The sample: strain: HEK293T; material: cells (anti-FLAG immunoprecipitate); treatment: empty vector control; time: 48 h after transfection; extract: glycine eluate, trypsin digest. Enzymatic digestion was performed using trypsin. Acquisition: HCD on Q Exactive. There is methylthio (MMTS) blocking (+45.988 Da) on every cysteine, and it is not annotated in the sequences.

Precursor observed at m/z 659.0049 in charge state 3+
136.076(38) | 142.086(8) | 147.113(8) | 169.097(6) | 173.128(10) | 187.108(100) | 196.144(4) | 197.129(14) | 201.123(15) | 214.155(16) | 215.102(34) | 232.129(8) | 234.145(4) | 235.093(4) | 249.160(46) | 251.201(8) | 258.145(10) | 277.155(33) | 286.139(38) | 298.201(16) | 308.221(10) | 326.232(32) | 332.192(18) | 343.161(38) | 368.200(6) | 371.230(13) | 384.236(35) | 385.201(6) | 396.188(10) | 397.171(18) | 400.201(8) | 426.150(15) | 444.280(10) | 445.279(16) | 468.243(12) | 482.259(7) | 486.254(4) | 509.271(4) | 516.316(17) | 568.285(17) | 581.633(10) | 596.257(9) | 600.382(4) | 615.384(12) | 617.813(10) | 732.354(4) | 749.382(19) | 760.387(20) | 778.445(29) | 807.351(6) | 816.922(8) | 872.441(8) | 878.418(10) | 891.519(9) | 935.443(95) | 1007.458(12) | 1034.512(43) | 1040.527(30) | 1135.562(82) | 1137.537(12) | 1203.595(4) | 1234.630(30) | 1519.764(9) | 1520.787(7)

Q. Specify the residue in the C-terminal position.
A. Lysine, written K.

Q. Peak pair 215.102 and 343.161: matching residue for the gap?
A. The difference is 128.059, which corresponds to glutamine (Q), residue mass 128.059.

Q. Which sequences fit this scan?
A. DVQIGDIVTVGECRPLSK
Probability correct: 99%

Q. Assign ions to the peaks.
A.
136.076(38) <?> | 142.086(8) <?> | 147.113(8) <y(1)> | 169.097(6) <?> | 173.128(10) <VT-CO internal> | 187.108(100) <a(2)> | 196.144(4) <?> | 197.129(14) <?> | 201.123(15) <VT internal> | 214.155(16) <?> | 215.102(34) <b(2)> | 232.129(8) <?> | 234.145(4) <y(2)> | 235.093(4) <?> | 249.160(46) <?> | 251.201(8) <?> | 258.145(10) <TVG internal> | 277.155(33) <?> | 286.139(38) <IGD internal> | 298.201(16) <?> | 308.221(10) <?> | 326.232(32) <?> | 332.192(18) <?> | 343.161(38) <b(3)> | 368.200(6) <?> | 371.230(13) <?> | 384.236(35) <?> | 385.201(6) <?> | 396.188(10) <?> | 397.171(18) <?> | 400.201(8) <?> | 426.150(15) <?> | 444.280(10) <y(4)> | 445.279(16) <?> | 468.243(12) <?> | 482.259(7) <?> | 486.254(4) <?> | 509.271(4) <?> | 516.316(17) <?> | 568.285(17) <y(10)++> | 581.633(10) <?> | 596.257(9) <?> | 600.382(4) <y(5)> | 615.384(12) <?> | 617.813(10) <y(11)++> | 732.354(4) <y(6)-NH3> | 749.382(19) <y(6)> | 760.387(20) <y(14)++> | 778.445(29) <?> | 807.351(6) <?> | 816.922(8) <y(15)++> | 872.441(8) <y(16)-NH3++> | 878.418(10) <y(7)> | 891.519(9) <?> | 935.443(95) <y(8)> | 1007.458(12) <?> | 1034.512(43) <y(9)> | 1040.527(30) <?> | 1135.562(82) <y(10)> | 1137.537(12) <?> | 1203.595(4) <?> | 1234.630(30) <y(11)> | 1519.764(9) <y(14)> | 1520.787(7) <?>

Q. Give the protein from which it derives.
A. Small ribosomal subunit protein uS17 (RPS11, P62280), residues 119 to 136.